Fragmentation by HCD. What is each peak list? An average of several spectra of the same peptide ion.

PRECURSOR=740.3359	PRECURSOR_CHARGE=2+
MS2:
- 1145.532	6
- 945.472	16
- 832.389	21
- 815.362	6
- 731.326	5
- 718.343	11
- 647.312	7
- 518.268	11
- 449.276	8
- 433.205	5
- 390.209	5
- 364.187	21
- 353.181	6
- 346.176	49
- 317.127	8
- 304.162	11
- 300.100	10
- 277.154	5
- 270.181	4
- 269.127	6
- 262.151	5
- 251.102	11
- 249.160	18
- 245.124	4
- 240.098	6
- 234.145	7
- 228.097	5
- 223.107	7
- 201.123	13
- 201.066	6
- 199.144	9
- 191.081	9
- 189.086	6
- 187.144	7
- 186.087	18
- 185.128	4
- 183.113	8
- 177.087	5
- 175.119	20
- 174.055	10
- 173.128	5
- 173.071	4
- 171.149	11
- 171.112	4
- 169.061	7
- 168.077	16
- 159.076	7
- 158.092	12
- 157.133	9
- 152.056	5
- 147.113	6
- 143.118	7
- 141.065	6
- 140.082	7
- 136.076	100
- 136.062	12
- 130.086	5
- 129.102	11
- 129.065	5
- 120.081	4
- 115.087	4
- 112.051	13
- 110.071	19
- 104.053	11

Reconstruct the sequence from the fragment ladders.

Precursor m/z = 740.3359, charge = 2+, neutral mass = 1478.657 Da.

y ladder, read from the C-terminal end, beginning with water plus a proton (19.018):
y1 175.119: +156.101 = R
y2 262.151: +87.032 = S
y3 390.209: +128.058 = Q
y4 518.268: +128.059 = Q
y5 647.312: +129.044 = E
y6 718.343: +71.031 = A
y7 832.389: +114.046 = N
y8 945.472: +113.083 = L/I
Last y ion to MH+: 534.19 = residues not identified by this step

b ladder, starting at 1.007 for a proton, read from the N-terminus:
b2 186.087: +185.080 = perhaps A + N, or G + Q (order unknown)
b3 317.127: +131.040 = M

Between the cleavages of b 317.127 and y 945.472, by the precursor mass: 218.07 = perhaps A + M(+15.99), or M + S (order unknown)

Reading, N- to C-terminus: [185.080 Da]M[218.07 Da]LNAEQQSR (unresolved stretches are given as masses). Leu and Ile weigh the same, so both are written L.

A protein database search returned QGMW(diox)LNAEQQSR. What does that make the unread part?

The gap of 185.080 is QG, calculated 185.080.
The gap of 218.07 is W(diox), calculated 218.069.
Total: 1478.657 Da calculated, 1478.657 Da from the precursor.

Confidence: 99%
Assignments: {"832.389": "y7", "175.119": "y1", "186.087": "b2", "945.472": "y8", "168.077": "b2-18", "158.092": "a2", "104.053": "immonium M", "518.268": "y4", "718.343": "y6", "300.100": "b3-17", "317.127": "b3", "169.061": "b2-17", "647.312": "y5", "1145.532": "y9-18", "731.326": "p-18^2+", "262.151": "y2", "390.209": "y3", "245.124": "y2-17"}